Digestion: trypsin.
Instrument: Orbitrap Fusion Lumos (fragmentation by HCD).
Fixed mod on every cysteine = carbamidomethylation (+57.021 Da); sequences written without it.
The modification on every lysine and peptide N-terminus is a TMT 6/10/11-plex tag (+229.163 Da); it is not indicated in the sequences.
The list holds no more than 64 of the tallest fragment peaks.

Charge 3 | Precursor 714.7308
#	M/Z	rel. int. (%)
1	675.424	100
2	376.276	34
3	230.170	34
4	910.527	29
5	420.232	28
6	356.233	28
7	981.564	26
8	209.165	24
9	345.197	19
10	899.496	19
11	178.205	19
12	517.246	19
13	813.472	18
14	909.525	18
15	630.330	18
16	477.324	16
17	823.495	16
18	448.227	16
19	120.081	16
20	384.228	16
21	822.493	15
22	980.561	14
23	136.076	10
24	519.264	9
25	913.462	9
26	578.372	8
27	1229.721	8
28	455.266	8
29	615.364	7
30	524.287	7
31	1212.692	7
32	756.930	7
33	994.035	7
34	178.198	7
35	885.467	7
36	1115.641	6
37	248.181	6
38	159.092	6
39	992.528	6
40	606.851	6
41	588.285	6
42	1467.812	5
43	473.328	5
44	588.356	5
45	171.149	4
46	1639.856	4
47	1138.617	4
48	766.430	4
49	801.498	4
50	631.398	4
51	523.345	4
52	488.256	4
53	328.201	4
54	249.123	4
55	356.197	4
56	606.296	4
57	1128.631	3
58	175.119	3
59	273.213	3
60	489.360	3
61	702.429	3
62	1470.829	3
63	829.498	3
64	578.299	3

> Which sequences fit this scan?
{"N[Deamidated]GDLPWPPLRNEFK": 0.99}

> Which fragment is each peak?
120.081 F immonium
159.092 W immonium
230.170 intact tag
345.197 b1
376.276 y1
517.246 b3
523.345 y2
606.851 y8-NH3++
615.364 y8++
630.330 b4
756.930 y10++
766.430 y4
813.472 y11++
885.467 a6
899.496 y13++
913.462 b6
1115.641 y7-NH3
1212.692 y8-NH3
1229.721 y8